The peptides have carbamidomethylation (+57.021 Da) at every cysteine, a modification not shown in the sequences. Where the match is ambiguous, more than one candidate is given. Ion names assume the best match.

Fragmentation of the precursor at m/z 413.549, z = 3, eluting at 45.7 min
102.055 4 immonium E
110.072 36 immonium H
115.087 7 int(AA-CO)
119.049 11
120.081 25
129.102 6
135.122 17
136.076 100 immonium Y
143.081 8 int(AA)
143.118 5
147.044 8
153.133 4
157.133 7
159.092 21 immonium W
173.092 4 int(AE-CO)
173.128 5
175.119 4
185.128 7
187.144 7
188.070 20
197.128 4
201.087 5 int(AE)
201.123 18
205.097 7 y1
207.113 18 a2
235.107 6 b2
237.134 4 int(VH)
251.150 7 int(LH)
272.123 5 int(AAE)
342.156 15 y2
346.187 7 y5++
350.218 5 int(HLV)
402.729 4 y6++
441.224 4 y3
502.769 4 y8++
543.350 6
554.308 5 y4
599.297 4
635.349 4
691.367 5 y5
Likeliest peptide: YAAELHLVHW
Estimated probability: 0.99
PTMs: none | Calculated mass: 1237.6244 Da | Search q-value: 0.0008

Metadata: The material is from Mus musculus. Sample conditions: treatment: pulsed SILAC heavy lysine diet. Digested with trypsin. Tandem mass spectra were obtained by HCD.